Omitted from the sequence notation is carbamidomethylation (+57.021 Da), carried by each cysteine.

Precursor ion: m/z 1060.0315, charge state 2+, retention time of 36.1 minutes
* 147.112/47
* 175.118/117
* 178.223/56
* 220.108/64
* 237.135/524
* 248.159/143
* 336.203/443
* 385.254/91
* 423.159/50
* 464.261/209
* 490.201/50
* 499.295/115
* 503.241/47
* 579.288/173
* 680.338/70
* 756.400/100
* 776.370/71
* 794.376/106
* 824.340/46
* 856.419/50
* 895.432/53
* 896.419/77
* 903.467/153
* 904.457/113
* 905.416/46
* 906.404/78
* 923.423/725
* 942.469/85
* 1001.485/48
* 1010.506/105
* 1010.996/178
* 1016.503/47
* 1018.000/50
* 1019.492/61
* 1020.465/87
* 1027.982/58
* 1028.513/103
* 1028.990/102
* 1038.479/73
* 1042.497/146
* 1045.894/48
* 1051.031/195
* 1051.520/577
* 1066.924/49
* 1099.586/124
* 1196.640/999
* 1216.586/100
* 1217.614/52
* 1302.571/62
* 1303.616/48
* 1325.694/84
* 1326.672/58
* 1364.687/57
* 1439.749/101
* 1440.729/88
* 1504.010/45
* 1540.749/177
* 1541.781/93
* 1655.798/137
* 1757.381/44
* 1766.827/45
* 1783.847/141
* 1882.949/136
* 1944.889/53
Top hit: VHVQDTNEPPVFQENPLR (secure)
Modified residues: none
Chemical formula: C93H143N27O30
Intensity explained: 72%
Backbone bonds with an ion: 14 of 17
Neutral mass: 2118.048 Da
Order taken from the database: P10-V11, Q13-E14, P16-L17
Peaks accounted for:
y1: 175.118
b2: 237.135
b3: 336.203
y3: 385.254
b4: 464.261
y4: 499.295
b5: 579.288
b6: 680.338
y6: 756.400
b7-H2O: 776.370
b7: 794.376
y7: 903.467
b8-H2O: 905.416
b8-NH3: 906.404
b8: 923.423
y17-H2O 2+: 1001.485
y17 2+: 1010.506
b9: 1020.465
p-H2O 2+: 1051.031
p-NH3 2+: 1051.520
y9: 1099.586
y10: 1196.640
b11: 1216.586
y11: 1325.694
y12: 1439.749
y13: 1540.749
y14: 1655.798
y15-NH3: 1766.827
y15: 1783.847
y16: 1882.949

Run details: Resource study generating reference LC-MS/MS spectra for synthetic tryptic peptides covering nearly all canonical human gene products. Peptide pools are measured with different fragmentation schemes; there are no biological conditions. Sample conditions: run type: standard. Fragmentation type: HCD. Source: synthetic peptides.